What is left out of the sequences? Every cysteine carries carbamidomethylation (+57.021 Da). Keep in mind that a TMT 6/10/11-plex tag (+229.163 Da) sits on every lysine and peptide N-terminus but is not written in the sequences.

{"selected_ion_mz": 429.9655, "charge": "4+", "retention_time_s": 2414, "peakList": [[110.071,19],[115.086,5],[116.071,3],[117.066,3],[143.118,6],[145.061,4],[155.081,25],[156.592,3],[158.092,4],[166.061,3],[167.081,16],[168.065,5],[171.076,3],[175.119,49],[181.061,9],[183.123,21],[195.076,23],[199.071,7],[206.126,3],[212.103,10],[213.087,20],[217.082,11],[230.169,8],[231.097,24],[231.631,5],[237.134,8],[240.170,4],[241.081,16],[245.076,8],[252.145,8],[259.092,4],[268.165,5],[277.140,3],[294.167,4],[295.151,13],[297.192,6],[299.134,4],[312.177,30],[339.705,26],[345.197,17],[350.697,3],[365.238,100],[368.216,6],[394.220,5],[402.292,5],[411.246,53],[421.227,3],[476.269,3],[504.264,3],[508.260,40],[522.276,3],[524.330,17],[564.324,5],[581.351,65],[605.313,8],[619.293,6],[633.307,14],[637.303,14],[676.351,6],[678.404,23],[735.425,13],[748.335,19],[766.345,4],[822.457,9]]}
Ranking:
1. EEYDESGPGIVHR (98%)
Molecular formula: C71[13C]4H114N19[15N]O26
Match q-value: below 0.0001
Measured neutral mass: 1715.833 Da
Stretches of unproven order: E1-D4
Annotation: immonium H = 110.071, internal-SG-CO = 117.066, internal-SG = 145.061, internal-GP = 155.081, y2²⁺ = 156.592, y1-NH3 = 158.092, y1 = 175.119, internal-ES-H2O = 199.071, y3²⁺ = 206.126, internal-GPG = 212.103, internal-ES = 217.082, cleaved tag = 230.169, internal-VH = 237.134, internal-DE = 245.076, internal-PGI = 268.165, y2-H2O = 294.167, y2-NH3 = 295.151, internal-SGPG = 299.134, y2 = 312.177, y6²⁺ = 339.705, y7²⁺ = 368.216, y3-NH3 = 394.220, y3 = 411.246, y4 = 524.330, y5-NH3 = 564.324, y5 = 581.351, b3-H2O = 633.307, y6 = 678.404, y7 = 735.425, b4-H2O = 748.335, b4 = 766.345, y8 = 822.457

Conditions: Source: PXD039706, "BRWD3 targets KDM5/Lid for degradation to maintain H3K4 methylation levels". Species: Drosophila melanogaster. Sample details: material: embryos; time: 18-24 h after egg laying; extract: anti-HA immunoprecipitation; mixed conditions: BRWD3-HA IP and Oregon-R control IP, 3 replicates each. Protease: trypsin. Peptides were fragmented with HCD and the spectra were recorded on Orbitrap Fusion.